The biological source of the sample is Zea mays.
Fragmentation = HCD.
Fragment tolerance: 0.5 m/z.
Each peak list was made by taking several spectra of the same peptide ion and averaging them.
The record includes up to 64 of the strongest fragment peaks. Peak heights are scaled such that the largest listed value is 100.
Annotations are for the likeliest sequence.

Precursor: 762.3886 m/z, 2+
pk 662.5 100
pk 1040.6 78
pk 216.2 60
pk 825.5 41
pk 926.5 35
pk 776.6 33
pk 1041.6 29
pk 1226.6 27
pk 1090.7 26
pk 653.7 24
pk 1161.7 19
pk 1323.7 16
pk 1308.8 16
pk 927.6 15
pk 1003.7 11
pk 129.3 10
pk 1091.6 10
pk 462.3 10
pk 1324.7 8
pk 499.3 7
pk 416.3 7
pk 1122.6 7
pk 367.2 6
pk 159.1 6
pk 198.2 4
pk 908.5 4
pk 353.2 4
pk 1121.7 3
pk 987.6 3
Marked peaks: 662.5 -> y6 | 1040.6 -> y9 | 825.5 -> y7 | 926.5 -> y8 | 1041.6 -> y9 iso1 | 1226.6 -> y11 | 653.7 -> y12-H2O 2+ | 1323.7 -> y12 | 927.6 -> y8 iso1 | 462.3 -> y4 | 1324.7 -> y12 iso1 | 1122.6 -> y10-NH3 | 367.2 -> b4-H2O | 908.5 -> y8-H2O | 1121.7 -> y10-H2O
Top hit: LSPSVNTYLSEASR
Confidence in the match: 0.99
Modifications: none; Calculated mass: 1522.7627 Da; Share of listed intensity explained: 65%; Cleavages seen: 7 of 13; Residues the ladder does not order: L1-S2, S4-V5, L9-S10, E11-R14